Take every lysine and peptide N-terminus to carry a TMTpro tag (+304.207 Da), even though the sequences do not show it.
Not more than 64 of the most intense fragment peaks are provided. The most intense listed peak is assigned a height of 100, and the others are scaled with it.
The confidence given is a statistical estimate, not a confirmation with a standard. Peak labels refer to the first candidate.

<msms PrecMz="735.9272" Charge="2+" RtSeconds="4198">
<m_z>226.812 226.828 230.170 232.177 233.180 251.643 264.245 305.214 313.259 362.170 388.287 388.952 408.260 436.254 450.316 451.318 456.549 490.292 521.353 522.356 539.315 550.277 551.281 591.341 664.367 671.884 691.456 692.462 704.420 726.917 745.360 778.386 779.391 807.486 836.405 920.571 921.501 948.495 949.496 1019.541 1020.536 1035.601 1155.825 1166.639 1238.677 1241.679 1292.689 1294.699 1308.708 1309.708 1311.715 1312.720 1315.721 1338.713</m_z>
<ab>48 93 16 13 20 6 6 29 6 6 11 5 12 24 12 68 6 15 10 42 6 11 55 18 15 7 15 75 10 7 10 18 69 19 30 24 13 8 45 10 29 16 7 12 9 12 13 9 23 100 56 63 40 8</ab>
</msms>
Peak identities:
mz,ion
451.318,y1
522.356,y2
692.462,y4
807.486,y5
920.571,y6
1035.601,y7
436.254,b1
551.281,b2
664.367,b3
779.391,b4
836.405,b5
949.496,b6
1020.536,b7
408.260,a1
921.501,a6
726.917,precursor-H2O^2
305.214,intact tag
Leading candidate: MDLDGLAK
P(correct): 99%
PTMs: only the fixed ones; Molecular formula: C52[13C]14H113N11[15N]4O19S; Theoretical neutral mass: 1469.8409 Da; Precursor mass error: -0.7 ppm; Observed mass: 1469.840 Da; Stretches of unproven order: none

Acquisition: Proteolysis was carried out with trypsin. The instrument was Orbitrap Fusion Lumos.